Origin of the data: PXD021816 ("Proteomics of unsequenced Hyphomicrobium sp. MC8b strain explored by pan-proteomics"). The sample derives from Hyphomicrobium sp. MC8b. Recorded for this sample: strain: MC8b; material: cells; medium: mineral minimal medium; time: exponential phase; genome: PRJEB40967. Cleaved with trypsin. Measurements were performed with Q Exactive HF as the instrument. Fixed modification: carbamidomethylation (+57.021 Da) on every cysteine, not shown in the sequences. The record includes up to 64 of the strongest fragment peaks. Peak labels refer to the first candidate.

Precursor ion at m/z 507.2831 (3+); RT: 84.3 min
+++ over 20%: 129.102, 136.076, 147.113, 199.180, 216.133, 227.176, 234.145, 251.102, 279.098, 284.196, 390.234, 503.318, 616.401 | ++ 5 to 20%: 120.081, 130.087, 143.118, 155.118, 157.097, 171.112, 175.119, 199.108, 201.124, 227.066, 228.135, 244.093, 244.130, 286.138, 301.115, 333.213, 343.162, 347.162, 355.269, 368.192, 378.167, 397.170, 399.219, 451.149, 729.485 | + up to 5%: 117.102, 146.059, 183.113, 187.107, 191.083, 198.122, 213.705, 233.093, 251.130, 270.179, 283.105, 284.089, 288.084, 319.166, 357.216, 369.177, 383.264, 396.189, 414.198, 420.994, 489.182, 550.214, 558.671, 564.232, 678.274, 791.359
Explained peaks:
251.102	a2+
234.145	y2+
390.234	y4+
129.102	y1-H2O+
503.318	y5+
199.180	int. LI-CO
136.076	immonium Y
616.401	y6+
279.098	b2+
284.196	int. GLI
227.176	int. LI
216.133	y2-H2O+
147.113	y1+
171.112	int. GL
286.138	int. DGL
244.093	int. QD
333.213	y3+
301.115	int. QDG
130.087	y1-NH3+
729.485	y7+
378.167	b3+
143.118	int. GL-CO
228.135	int. VQ
244.130	int. GVS
343.162	int. VQD
157.097	int. GV
187.107	y4-NH3++
791.359	b7+
678.274	b6+
357.216	int. IGVS
270.179	int. IGV
383.264	int. LIGV
414.198	int. QDGL
Best hit: DYVQDGLILIGVSK (confident)
Chemical formula: C69H114N16O22
Precursor mass error: -1.2 ppm
Matched intensity: 82%
Backbone bonds with an ion: 10 of 13
Precursor neutral mass: 1518.827 Da
Residues the ladder does not order: D1-Y2, Q4-G6